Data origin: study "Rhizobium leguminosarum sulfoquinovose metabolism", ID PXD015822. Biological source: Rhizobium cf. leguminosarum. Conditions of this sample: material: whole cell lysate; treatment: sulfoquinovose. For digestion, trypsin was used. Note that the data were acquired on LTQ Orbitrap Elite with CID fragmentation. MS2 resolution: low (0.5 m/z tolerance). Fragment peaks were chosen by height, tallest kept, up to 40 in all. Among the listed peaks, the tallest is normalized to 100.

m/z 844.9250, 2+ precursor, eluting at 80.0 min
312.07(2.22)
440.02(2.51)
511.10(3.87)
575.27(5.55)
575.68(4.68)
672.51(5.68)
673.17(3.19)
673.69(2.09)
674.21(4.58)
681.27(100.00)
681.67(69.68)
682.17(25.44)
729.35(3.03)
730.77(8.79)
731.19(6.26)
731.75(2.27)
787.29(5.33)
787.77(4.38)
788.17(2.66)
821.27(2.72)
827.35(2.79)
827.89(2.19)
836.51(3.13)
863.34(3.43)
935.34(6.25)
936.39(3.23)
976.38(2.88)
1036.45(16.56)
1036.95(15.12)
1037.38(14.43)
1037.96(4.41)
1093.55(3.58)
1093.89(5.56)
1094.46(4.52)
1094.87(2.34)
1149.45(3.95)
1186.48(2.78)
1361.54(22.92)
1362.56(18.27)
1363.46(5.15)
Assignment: DLVPDLTNFYAQHR (99%)
Modified residues: none; Explained intensity: 51%; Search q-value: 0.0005; Neutral mass: 1687.835 Da; Residues whose order the peaks leave open: P4-D5, H13-R14
Fragment assignments:
312.07 y2+
440.02 y3+
511.10 y4+
674.21 y5+
821.27 y6+
935.34 y7+
1036.45 y8+
1149.45 y9+
575.27 y9++
1361.54 y11+
681.27 y11++
730.77 y12++
787.29 y13++
936.39 y7+ isotope
1362.56 y11+ isotope